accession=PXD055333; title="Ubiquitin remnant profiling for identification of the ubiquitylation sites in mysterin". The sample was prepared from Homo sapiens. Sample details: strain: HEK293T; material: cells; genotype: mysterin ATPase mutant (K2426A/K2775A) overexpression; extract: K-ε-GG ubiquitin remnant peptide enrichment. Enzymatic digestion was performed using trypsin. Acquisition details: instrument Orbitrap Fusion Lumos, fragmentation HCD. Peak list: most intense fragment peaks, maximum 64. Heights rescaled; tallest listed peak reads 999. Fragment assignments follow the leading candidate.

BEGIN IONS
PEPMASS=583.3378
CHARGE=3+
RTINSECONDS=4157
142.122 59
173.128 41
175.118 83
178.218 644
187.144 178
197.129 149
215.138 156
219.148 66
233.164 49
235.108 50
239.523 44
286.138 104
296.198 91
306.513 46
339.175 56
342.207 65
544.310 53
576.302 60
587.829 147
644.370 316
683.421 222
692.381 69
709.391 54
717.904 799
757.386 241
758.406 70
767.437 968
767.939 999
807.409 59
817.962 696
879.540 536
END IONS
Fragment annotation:
y1 175.118
a2 187.144
b2-H2O 197.129
b2 215.138
b3-H2O 296.198
y7 2+ 544.310
y8 2+ 587.829
y9 2+ 644.370
b11 2+ 709.391
y10 2+ 717.904
y11 2+ 767.437
y11 2+ iso1 767.939
y12 2+ 817.962
First choice: ITVFLSTWNK[GG]LRR
Confidence in the match: very high, 99%
Chemical formula: C80H130N24O20
Monoisotopic mass: 1746.9893 Da
From protein: E3 ubiquitin-protein ligase RNF213 (RNF213, Q63HN8)
Residues: 4829-4841
Taxon: Homo sapiens
Residues the ladder does not order: T7-L11